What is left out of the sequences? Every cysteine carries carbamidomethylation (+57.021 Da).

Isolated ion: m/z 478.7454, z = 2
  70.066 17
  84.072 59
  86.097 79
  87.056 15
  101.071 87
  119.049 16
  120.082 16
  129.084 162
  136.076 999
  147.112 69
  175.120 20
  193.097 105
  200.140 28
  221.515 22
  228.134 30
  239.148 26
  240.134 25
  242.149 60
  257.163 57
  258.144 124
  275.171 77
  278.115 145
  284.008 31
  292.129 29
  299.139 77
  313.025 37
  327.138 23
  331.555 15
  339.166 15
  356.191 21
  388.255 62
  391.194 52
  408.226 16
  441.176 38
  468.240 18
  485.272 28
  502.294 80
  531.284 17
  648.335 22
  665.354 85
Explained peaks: 147.112 y1 +K | 275.171 y2 +Q | 388.255 y3 +L | 502.294 y4 +N | 665.354 y5 +Y | 292.129 b3 +AGY | 258.144 y2-17 | 485.272 y4-17 | 648.335 y5-17 | 101.071 a2 | 200.140 int. NL-28 | 228.134 int. NL | 242.149 int. LQ | 278.115 int. YN | 356.191 int. NLQ | 391.194 int. YNL | 441.176 int. YYN | 86.097 imm(L/I) | 87.056 imm(N) | 136.076 imm(Y)
Interpretation: AGYYNLQK
Chance of being right: 0.99
Modified residues: none; Calculated mass: 955.4763 Da; Precursor error: -0.1 ppm; Matched intensity: 73%; Protein match: Endolytic murein transglycosylase (mltG, A0A0H2ZLQ1); Protein's organism: Streptococcus pneumoniae

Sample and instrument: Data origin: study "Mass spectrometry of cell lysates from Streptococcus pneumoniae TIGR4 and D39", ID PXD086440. The study covers Streptococcus pneumoniae TIGR4 and Streptococcus pneumoniae D39. Digested with trypsin. MS instrument: Q Exactive HF.